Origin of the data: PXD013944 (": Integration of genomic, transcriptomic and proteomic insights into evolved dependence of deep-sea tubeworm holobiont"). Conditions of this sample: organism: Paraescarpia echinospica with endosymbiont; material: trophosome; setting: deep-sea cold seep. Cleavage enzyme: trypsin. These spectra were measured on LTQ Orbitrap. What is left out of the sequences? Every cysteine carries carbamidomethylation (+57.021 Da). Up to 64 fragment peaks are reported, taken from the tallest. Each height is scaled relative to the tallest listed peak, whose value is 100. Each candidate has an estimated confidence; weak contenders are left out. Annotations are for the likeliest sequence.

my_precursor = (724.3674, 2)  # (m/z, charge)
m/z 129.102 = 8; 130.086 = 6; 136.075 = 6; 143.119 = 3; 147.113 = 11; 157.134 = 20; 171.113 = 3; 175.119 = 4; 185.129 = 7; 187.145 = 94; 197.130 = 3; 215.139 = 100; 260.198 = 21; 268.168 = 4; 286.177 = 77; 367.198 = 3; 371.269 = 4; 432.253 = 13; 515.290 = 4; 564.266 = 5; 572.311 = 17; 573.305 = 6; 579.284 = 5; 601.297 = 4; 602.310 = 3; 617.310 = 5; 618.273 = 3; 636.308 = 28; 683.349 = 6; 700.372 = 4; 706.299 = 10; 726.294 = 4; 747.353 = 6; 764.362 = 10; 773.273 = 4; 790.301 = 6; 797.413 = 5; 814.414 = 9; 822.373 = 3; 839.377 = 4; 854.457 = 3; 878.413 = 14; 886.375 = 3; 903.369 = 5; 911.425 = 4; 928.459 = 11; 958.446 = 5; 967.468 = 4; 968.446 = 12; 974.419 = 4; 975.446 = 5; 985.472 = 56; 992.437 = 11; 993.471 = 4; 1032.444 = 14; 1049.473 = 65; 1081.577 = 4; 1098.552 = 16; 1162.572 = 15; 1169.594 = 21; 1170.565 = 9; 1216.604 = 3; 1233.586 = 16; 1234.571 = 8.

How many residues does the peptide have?
Length: 14 residues.

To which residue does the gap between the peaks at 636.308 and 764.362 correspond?
The match is glutamine (Q): gap 128.054, residue mass 128.059.

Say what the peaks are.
{"y1 +K": 147.113, "y2 +I": 260.198, "y4 +GD": 432.253, "y5 +M(+15.99)": 579.284, "y6 +G": 636.308, "y7 +Q": 764.362, "y8 +N": 878.413, "y9 +N": 992.437, "y10 +G": 1049.473, "y11 +I": 1162.572, "y12 +A": 1233.586, "y12^2": 617.310, "b2 +TL": 215.139, "b3 +A": 286.177, "y1-H2O": 129.102, "y1-NH3": 130.086, "y6-CH4SO": 572.311, "y8-CH4SO": 814.414, "y9-H2O": 974.419, "y10-CH4SO": 985.472, "y10-NH3": 1032.444, "y11-CH4SO": 1098.552, "y12-CH4SO": 1169.594, "b2-H2O": 197.130, "b3-H2O": 268.168, "a2": 187.145, "int. IG-CO": 143.119, "int. LA-CO": 157.134, "int. IG": 171.113, "int. LA": 185.129}

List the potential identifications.
1. TLAIGNNQGM(+15.99)GDIK [0.99]

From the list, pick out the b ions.
b2 and b3.